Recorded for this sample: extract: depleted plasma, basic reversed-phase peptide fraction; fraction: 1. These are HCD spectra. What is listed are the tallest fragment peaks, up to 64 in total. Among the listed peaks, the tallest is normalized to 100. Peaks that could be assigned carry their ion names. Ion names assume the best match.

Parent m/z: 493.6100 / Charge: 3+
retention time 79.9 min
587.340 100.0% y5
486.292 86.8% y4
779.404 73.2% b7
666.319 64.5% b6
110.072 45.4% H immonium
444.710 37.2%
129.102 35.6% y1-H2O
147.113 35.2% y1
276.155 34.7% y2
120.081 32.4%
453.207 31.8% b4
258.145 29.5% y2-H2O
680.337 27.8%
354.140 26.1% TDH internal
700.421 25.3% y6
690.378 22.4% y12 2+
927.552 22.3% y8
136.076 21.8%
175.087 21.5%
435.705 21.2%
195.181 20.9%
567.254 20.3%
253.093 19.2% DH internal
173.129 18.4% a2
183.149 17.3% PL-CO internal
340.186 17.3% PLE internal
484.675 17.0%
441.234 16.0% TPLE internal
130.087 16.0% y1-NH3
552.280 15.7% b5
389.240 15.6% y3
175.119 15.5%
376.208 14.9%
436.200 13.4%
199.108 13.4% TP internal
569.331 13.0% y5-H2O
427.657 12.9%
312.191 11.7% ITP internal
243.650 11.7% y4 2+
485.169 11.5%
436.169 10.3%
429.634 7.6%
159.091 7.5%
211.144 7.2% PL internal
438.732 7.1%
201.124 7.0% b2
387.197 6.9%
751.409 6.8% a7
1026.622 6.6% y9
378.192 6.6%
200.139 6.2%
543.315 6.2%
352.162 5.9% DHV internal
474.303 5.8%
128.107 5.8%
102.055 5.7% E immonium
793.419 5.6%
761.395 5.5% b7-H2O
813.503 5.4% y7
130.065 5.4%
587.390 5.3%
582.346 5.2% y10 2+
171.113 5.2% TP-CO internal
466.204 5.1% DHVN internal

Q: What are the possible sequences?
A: VTDHVNLITPLEK, probability 0.99

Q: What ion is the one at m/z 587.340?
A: m/z 587.340 represents y5, namely the last 5 residues (TPLEK), charge 1+.

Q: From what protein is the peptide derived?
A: Serum amyloid P-component (APCS, P02743), residues 35 to 47.

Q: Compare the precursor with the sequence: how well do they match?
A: The deviation from the calculated m/z of 493.6120 is -4.0 ppm.